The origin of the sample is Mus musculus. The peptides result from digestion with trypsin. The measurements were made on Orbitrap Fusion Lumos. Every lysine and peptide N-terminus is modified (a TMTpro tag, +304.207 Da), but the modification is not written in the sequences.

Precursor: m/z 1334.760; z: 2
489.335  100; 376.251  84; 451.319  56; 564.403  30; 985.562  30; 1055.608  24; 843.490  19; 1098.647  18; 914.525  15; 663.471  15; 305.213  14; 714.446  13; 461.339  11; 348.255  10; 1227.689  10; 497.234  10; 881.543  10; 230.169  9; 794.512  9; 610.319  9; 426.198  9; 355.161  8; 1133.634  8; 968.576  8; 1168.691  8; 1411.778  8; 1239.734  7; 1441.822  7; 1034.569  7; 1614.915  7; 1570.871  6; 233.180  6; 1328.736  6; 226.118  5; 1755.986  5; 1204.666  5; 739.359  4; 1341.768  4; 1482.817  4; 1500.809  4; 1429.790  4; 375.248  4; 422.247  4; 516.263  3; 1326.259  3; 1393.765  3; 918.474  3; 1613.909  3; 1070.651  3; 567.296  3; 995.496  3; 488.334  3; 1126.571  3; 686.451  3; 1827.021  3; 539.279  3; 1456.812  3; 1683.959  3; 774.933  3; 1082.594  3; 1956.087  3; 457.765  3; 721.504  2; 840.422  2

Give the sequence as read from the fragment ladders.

Precursor (2+) at m/z 1334.760: neutral mass 2667.505 Da.

y ions, from the C-terminus, starting at water plus a proton (19.018):
y1 451.319: +432.301 = K(+304.21)
y2 564.403: +113.084 = L/I
y3 663.471: +99.068 = V
y4 794.512: +131.041 = M
y5 881.543: +87.031 = S
y6 968.576: +87.033 = S
y7 1055.608: +87.032 = S
y8 1168.691: +113.083 = L/I
y9 1239.734: +71.043 = A
y11 1441.822: +202.088 = possibly A + M, or C + V, or T + T
y12 1570.871: +129.049 = E
y13 1683.959: +113.088 = L/I
MH+ - last y ion: 984.55 = a gap, not read here

From a start of one proton (1.007), the b ions read from the N-terminal end:
b1 376.251: +375.244 = A with the terminal +304.21
b2 489.335: +113.084 = L/I
b4 714.446: +225.111 = possibly P + Q
b5 843.490: +129.044 = E
b6 914.525: +71.035 = A
b7 985.562: +71.037 = A
b8 1098.647: +113.085 = L/I
b9 1227.689: +129.042 = E
b10 1328.736: +101.047 = T
b11 1429.790: +101.054 = T
b12 1500.809: +71.019 = A
b13 1613.909: +113.100 = L/I

Combined: AL(225.111 Da)EAALETTALSSSMVLK. These steps give only the mass of each gap. Leu and Ile weigh the same, so both are written L.

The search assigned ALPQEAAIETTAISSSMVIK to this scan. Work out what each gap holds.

225.111: PQ, 225.111 by calculation
The peptide's calculated mass is 2667.501 Da.

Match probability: 0.99
Fragment annotation:
internal-PQ 226.118
cleaved tag 305.213
a1 348.255
internal-PQE 355.161
b1 376.251
internal-PQEA 426.198
y1 451.319
a2 461.339
b2 489.335
internal-PQEAA 497.234
y2 564.403
internal-PQEAAI 610.319
y3 663.471
a4 686.451
b4 714.446
y4 794.512
b5 843.490
y5 881.543
b6 914.525
y6 968.576
b7 985.562
y7 1055.608
a8 1070.651
b8 1098.647
y8 1168.691
b9 1227.689
y9 1239.734
b10 1328.736
b11-H2O 1411.778
b11 1429.790
y11 1441.822
b12-H2O 1482.817
b12 1500.809
y12 1570.871
b13 1613.909
y13 1683.959